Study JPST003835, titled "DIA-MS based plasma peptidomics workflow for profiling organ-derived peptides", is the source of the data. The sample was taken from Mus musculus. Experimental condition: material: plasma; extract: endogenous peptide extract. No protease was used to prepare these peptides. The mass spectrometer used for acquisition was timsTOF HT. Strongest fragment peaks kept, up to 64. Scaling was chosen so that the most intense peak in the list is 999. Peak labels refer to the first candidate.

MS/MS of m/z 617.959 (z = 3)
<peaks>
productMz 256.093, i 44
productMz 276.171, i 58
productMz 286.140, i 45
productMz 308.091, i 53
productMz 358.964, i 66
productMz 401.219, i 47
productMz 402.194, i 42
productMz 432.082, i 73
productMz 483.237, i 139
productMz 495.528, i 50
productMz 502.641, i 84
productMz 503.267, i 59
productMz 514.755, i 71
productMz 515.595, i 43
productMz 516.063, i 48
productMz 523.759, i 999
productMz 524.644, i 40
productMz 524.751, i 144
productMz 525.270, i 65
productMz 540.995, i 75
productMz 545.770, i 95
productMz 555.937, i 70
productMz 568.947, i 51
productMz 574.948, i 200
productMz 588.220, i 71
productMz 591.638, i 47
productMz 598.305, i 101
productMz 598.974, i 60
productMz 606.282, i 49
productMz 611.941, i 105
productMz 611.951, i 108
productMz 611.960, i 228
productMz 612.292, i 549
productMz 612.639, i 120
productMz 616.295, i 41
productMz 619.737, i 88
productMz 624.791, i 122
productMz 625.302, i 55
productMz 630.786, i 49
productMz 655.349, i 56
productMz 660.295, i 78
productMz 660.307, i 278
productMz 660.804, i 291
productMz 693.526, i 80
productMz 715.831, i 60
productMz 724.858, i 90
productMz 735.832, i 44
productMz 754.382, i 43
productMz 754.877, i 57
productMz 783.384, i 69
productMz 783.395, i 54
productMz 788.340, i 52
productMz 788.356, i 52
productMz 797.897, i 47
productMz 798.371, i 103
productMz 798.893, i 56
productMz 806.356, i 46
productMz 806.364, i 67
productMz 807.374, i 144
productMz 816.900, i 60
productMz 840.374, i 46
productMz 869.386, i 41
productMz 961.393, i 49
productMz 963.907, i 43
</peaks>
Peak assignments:
ion	m/z
y3	401.219
y8++	523.759
y10++	624.791
y11++	660.307
y13++	797.897
y14+++	555.937
y15+++	574.948
b8	806.364
b10++	545.770
y8-H2O++	514.755
y12-NH3++	715.831
b8-H2O	788.356
p-H2O+++	611.960
p-NH3+++	612.292
internal FK	276.171
y11++ isotope	660.804
Ranked matches:
1) EGAFKASDQREMTPER - 0.90
Elemental formula: C76H122N24O28S
Monoisotopic mass: 1850.8581 Da
Share of listed intensity explained: 50%
Backbone bonds with an ion: 8 of 15
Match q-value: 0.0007
Precursor neutral mass: 1850.855 Da